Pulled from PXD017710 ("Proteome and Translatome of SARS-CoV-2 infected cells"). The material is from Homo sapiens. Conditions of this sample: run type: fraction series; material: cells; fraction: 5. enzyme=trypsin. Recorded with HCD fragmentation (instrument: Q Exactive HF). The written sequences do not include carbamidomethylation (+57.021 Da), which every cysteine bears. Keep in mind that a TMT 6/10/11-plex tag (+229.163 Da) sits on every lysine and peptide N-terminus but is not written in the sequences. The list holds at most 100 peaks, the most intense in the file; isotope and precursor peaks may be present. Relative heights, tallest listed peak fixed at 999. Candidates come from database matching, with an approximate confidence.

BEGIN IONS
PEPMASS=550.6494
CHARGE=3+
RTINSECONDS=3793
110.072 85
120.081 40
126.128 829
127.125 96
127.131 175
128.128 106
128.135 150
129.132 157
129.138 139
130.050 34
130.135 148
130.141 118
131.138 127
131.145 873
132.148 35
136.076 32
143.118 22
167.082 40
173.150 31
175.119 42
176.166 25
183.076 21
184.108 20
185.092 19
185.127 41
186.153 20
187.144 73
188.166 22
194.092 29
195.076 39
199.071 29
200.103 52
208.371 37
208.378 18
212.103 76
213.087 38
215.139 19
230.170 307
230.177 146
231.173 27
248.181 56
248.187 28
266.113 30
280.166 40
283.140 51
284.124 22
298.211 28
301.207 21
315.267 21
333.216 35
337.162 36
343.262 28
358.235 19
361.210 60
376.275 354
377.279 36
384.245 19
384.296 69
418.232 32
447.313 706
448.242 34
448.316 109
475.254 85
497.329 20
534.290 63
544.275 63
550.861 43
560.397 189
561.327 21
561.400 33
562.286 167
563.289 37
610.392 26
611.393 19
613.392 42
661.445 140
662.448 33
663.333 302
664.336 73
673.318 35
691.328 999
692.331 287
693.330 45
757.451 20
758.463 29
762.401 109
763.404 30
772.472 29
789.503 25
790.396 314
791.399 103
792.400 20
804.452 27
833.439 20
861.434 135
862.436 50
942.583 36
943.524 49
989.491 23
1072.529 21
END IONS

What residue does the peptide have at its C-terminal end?
Lysine, written K.

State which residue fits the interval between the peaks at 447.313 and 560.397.
Delta = 113.084; match: leucine or isoleucine (L/I) (residue mass 113.084).

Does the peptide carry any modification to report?
Modifications to report: none.

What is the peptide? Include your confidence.
MGGSEVAQTLAK, probability 99%

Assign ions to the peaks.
[(691.33, "b5"), (131.15, "reporter ion"), (126.13, "reporter ion"), (447.31, "y2"), (376.28, "y1"), (790.40, "b6"), (230.17, "intact tag"), (663.33, "a5"), (692.33, "b5 isotope"), (560.40, "y3"), (127.13, "reporter ion"), (562.29, "b4"), (129.13, "reporter ion"), (128.14, "reporter ion"), (130.14, "reporter ion"), (661.45, "y4"), (129.14, "reporter ion"), (861.43, "b7"), (131.14, "reporter ion"), (130.14, "reporter ion"), (762.40, "a6"), (448.32, "y2 isotope"), (128.13, "reporter ion"), (791.40, "b6 isotope"), (127.13, "reporter ion"), (475.25, "b3"), (664.34, "a5 isotope"), (187.14, "TL-CO internal"), (534.29, "a4"), (544.28, "b4-H2O"), (361.21, "b1"), (200.10, "AQ internal"), (862.44, "b7 isotope"), (693.33, "b5 2nd isotope"), (185.13, "LA internal"), (563.29, "b4 isotope"), (377.28, "y1 isotope"), (942.58, "y7-NH3"), (132.15, "reporter ion isotope"), (333.22, "a1"), (673.32, "b5-H2O"), (662.45, "y4 isotope"), (561.40, "y3 isotope"), (418.23, "b2"), (763.40, "a6 isotope"), (772.47, "y5-NH3"), (231.17, "intact tag isotope"), (789.50, "y5"), (989.49, "b8"), (1072.53, "b9-H2O"), (833.44, "a7"), (792.40, "b6 2nd isotope"), (215.14, "TL internal")]

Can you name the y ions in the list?
y1, y2, y3, y4 and y5.